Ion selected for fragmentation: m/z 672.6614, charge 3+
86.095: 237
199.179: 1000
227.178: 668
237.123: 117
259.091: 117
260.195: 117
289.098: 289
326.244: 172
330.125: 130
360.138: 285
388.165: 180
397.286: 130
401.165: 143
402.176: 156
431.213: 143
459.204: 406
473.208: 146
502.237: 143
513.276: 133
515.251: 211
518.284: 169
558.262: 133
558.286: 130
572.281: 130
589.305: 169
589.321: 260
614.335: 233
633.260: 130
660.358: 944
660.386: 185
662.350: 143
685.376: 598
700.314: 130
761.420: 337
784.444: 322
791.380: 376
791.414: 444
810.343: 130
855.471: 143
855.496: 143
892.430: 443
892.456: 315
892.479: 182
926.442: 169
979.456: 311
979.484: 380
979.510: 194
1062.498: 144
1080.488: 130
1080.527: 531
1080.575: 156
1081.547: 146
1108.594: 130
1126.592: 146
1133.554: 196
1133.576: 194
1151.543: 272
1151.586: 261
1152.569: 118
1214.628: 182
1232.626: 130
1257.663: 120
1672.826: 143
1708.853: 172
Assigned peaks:
- 662.350: y5
- 761.420: y6 +V
- 660.358: y12(2+)
- 810.343: b8
- 237.123: a2
- 86.095: imm L/I
Leading candidate: TYGC[Carbamidomethyl]GSAIASSSLVTEWVK (60%); or other (40%)
Measured neutral mass: 2014.962 Da

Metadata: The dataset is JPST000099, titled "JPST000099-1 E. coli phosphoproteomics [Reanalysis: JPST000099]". Organism of origin: Escherichia coli. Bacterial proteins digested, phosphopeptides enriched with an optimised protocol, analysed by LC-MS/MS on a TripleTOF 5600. Conditions of this sample: extract: phosphopeptide enrichment. Proteins were digested with trypsin. Spectra from TripleTOF 5600.